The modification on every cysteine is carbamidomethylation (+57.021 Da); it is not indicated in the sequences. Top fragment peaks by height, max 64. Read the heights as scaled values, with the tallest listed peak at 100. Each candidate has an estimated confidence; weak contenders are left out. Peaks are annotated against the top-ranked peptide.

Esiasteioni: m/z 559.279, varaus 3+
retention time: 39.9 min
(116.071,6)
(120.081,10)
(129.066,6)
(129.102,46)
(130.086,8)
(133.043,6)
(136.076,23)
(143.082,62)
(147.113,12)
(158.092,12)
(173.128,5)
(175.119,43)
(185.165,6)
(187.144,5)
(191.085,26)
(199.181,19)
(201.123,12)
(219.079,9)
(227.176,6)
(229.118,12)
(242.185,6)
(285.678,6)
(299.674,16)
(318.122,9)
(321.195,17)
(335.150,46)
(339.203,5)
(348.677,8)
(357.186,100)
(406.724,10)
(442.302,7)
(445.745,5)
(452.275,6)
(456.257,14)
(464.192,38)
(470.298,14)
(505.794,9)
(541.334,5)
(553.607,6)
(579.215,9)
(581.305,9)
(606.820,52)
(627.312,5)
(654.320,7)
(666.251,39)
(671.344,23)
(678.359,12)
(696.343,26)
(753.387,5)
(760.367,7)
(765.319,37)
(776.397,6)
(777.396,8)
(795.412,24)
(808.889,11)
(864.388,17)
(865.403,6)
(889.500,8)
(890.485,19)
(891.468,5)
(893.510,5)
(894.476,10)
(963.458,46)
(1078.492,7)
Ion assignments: y1 175.119, y2 335.150, y3 464.192, y4 579.215, y5 666.251, y6 765.319, y7 864.388, y8 963.458, y9 1078.492, y13(2+) 760.367, b5(2+) 299.674, b6(2+) 357.186, b7(2+) 406.724, b8(2+) 456.257, b9(2+) 505.794, b11(2+) 606.820, b12(2+) 671.344, y1-17 158.092, y2-17 318.122, b4-17 452.275, b6-17 696.343, b6-17(2+) 348.677, b7-17 795.412, b8-17 894.476, parent-17(3+) 553.607, internal VE-28 201.123, internal VE 229.118, imm C(cam) 133.043
Leading candidate: RGRVEDVVVSDECR [0.99]
Theoretical neutral mass: 1674.8108 Da | Intensity explained: 60% | Cleavages seen: 10 of 13 | From protein: Glucosamine 6-phosphate N-acetyltransferase (GNPNAT1, Q96EK6) | Species: Homo sapiens | Order not fixed by the main ion series: G2-E5

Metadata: The sample was taken from Homo sapiens. Sample details: material: cell line; strain: OVCAR5. The digesting enzyme was trypsin. The fragmentation method was HCD.